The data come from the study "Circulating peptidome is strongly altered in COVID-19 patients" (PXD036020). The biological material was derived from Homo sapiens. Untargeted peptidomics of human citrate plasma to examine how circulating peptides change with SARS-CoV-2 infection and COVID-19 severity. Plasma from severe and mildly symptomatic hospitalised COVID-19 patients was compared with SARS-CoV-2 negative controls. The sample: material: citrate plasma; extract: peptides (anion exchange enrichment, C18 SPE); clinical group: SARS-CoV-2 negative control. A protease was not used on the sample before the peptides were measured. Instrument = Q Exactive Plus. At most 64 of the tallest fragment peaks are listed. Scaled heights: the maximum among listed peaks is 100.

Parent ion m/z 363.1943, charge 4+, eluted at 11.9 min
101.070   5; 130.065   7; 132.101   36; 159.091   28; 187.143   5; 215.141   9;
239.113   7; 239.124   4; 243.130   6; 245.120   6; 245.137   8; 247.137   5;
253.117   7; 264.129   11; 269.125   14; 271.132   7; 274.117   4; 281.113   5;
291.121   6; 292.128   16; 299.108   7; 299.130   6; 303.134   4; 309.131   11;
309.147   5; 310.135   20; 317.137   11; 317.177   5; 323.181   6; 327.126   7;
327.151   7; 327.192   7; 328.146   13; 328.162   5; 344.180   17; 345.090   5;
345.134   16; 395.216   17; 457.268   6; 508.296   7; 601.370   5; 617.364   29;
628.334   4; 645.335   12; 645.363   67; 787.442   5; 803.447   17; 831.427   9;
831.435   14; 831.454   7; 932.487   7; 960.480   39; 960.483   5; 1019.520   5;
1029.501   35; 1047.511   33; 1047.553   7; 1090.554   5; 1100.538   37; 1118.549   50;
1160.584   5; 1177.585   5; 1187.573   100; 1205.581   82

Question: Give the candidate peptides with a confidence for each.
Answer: THRIHWESASLL
Confidence in the match: confident, 99%

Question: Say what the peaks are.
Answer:
- y1+, 132.10
- Imm-W, 159.09
- b2+, 239.11
- b5++, 323.18
- b3+, 395.22
- b4+, 508.30
- a5+, 617.36
- b5-NH3+, 628.33
- b5+, 645.36
- a6+, 803.45
- b6+, 831.44
- a7+, 932.49
- b7+, 960.48
- a8+, 1019.52
- b8-H2O+, 1029.50
- b8+, 1047.51
- a9+, 1090.55
- b9-H2O+, 1100.54
- b9+, 1118.55
- a10+, 1177.59
- b10-H2O+, 1187.57
- b10+, 1205.58